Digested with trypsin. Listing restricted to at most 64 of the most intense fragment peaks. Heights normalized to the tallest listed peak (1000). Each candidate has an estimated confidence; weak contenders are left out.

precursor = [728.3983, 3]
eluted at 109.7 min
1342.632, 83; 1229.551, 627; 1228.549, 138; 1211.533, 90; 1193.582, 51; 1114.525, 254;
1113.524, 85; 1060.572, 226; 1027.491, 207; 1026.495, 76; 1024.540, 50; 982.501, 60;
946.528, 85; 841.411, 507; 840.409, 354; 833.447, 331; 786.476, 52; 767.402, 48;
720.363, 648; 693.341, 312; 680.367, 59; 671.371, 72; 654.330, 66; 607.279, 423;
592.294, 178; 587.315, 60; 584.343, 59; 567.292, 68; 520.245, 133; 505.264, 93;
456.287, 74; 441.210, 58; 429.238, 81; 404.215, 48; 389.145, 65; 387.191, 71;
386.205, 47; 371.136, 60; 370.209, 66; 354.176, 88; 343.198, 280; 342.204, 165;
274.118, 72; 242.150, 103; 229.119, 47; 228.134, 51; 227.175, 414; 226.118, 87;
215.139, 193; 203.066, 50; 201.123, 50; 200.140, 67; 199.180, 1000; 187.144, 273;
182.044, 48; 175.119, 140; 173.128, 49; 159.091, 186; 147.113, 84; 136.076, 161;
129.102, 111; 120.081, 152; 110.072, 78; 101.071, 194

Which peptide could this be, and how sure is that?
TIQLQSPQQVNLILSSNSGR 0.99

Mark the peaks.
101.071 (Imm-Q), 175.119 (y(1)+), 187.144 (a(2)+), 215.139 (b(2)+), 343.198 (b(3)+), 354.176 (internal PQQ), 370.209 (internal QLQ), 441.210 (internal QSPQ), 520.245 (y(5)+), 567.292 (internal PQQVN), 584.343 (b(5)+), 607.279 (y(6)+), 671.371 (b(6)+), 680.367 (internal PQQVNL), 720.363 (y(7)+), 833.447 (y(8)+), 946.528 (y(9)+), 1024.540 (b(9)+), 1060.572 (y(10)+)
Apparently also in the isolation window: LLDSWFTSTQEK [z=2] - 147.113 (y(1)+), 227.175 (b(2)+), 342.204 (b(3)+), 404.215 (y(3)+), 505.264 (y(4)+), 592.294 (y(5)+), 693.341 (y(6)+), 840.409 (y(7)+), 1113.524 (y(9)+), 1228.549 (y(10)+)